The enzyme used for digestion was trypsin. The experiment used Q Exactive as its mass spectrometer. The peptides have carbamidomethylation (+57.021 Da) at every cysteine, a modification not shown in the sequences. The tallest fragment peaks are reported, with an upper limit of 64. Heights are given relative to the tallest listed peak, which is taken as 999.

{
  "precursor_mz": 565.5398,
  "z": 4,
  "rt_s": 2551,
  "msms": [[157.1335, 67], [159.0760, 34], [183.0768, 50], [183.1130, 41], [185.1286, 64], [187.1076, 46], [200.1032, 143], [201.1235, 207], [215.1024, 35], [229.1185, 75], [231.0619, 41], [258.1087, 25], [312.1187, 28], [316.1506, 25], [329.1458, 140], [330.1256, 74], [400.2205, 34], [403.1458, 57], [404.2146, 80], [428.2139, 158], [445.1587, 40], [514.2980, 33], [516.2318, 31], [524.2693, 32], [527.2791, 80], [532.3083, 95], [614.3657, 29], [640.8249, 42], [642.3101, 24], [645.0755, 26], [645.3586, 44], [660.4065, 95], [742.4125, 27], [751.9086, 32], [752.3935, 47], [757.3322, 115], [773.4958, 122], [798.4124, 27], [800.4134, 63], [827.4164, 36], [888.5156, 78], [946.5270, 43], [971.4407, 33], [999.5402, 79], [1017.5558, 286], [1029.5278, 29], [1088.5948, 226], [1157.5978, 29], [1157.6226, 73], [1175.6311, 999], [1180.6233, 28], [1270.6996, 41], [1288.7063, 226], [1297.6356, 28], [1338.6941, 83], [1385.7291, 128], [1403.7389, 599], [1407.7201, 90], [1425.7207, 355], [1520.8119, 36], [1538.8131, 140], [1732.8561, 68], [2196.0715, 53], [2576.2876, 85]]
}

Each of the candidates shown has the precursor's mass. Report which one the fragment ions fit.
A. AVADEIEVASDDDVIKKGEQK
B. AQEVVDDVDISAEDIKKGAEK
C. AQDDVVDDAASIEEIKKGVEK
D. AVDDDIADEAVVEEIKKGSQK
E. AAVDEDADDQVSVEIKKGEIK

B
Matching the b and y ions to the spectrum gives 2 for A, 19 for B, 1 for C, 1 for D and 0 for E.

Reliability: near certain, 99%
Peak labels: y11 (1175.6311) | y13 (1403.7389) | y9 (1017.5558) | y10 (1088.5948) | y12 (1288.7063) | internal IS (201.1235) | b4 (428.2139) | b2 (200.1032) | b3 (329.1458) | y13-H2O (1385.7291) | y7 (773.4958) | b7 (757.3322) | y5 (532.3083) | y6 (660.4065) | y4 (404.2146) | b5 (527.2791) | y9-H2O (999.5402) | y8 (888.5156) | internal EV (229.1185) | y11-H2O (1157.6226) | y16 (1732.8561) | y15-H2O++ (800.4134) | internal SAED (403.1458) | b2-NH3 (183.0768) | internal VD-CO (187.1076) | internal IS-H2O (183.1130) | y12-H2O (1270.6996) | internal DD (231.0619) | internal DDVD (445.1587) | internal VD (215.1024) | a4 (400.2205) | internal SA (159.0760) | y5-H2O (514.2980) | b9 (971.4407) | y14++ (751.9086) | b3-NH3 (312.1187) | internal DIS (316.1506) | internal QE (258.1087) | b6 (642.3101)